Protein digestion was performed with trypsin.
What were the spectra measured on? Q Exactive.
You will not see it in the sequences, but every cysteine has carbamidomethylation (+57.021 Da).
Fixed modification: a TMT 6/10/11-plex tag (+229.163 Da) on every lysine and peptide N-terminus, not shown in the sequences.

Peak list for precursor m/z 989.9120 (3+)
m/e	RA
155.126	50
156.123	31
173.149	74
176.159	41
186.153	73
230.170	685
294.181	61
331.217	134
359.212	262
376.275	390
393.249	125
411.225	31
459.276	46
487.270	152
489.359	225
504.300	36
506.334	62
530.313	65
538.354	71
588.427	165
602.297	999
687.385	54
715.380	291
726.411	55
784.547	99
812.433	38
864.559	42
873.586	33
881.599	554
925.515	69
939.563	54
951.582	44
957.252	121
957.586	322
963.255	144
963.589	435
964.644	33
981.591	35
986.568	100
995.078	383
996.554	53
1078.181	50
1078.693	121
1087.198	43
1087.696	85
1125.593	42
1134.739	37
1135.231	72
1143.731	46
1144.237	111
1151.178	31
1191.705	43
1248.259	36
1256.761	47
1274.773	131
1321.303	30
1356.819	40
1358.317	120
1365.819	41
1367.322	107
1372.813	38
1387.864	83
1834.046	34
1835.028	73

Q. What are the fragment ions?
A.
b3 602.30
cleaved tag 230.17
y6 881.60
y1 376.28
b14-H3PO4 2+ 995.08
prec-H3PO4 3+ isotope 957.59
b4 715.38
b1 359.21
y2 489.36
y3 588.43
b2 487.27
a1 331.22
PPVV internal 393.25
prec-H3PO4 3+ 957.25
y5 784.55
y17-H3PO4 2+ isotope 1135.23
b6 925.52
PPVVI internal 506.33
PPV internal 294.18
b11 2+ 726.41
a4 687.39
b7 996.55
y16-H3PO4 2+ 1078.18
a2 459.28
b8 1125.59
b5 812.43
y17-H3PO4 2+ 1134.74
y7-H3PO4 964.64
PLAE internal 411.23

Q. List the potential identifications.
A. EQDLPLAEAVRPKT[Phospho]PPVVIK
Match probability: 99%
Other candidates: -

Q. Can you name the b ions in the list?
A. b1, b2, b3, b4, b5, b6, b7, b8 and b11.

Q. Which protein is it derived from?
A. Synapse-associated protein 1 (SYAP1, Q96A49), residues 235 to 254.